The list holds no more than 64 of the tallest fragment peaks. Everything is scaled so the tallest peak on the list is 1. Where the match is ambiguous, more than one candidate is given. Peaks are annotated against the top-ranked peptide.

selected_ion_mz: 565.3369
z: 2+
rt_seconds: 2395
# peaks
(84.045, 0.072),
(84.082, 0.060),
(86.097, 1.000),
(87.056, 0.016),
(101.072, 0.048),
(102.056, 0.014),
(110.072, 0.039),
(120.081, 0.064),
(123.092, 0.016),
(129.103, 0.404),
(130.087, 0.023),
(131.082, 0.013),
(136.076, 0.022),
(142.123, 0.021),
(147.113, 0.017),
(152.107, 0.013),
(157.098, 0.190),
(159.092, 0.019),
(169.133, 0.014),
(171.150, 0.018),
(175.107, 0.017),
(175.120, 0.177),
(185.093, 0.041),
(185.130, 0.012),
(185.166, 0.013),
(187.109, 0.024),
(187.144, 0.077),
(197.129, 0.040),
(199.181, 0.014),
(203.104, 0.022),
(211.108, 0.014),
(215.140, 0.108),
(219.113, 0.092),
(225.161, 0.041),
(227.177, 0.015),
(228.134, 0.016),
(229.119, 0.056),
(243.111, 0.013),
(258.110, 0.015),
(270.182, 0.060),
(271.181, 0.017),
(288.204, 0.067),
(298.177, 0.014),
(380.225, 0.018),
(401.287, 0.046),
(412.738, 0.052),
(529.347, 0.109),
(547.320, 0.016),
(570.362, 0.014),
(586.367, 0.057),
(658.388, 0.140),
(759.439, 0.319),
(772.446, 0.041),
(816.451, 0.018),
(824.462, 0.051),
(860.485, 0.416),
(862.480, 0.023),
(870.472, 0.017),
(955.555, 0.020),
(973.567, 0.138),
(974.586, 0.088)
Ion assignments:
175.120 → y1
288.204 → y2
401.287 → y3
529.347 → y4
658.388 → y5
759.439 → y6
380.225 → y6^2+
860.485 → y7
973.567 → y8
157.098 → b2
270.182 → b3
955.555 → b9
271.181 → y2-17
824.462 → b8-18
129.103 → a2
175.107 → int TT-28
185.093 → int TT-18
187.144 → int LT-28
197.129 → int LT-18
199.181 → int II-28
203.104 → int TT
215.140 → int LT
227.177 → int II
258.110 → int EQ
84.045 → Imm-E-18
86.097 → Imm-L/I
101.072 → Imm-Q
102.056 → Imm-E
Sequences that fit:
1. GVLTTEQIIR (0.99)
Modifications: none
Intensity explained: 79%
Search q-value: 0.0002
Source protein: Adenylate cyclase-associated CAP C-terminal domain-containing protein (DDB_G0275519, Q86IB4)
Species: Dictyostelium discoideum

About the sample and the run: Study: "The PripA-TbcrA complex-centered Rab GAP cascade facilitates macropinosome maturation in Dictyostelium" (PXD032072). The sample material stems from Dictyostelium discoideum. The digesting enzyme was trypsin. Run on Q Exactive, fragmented with HCD.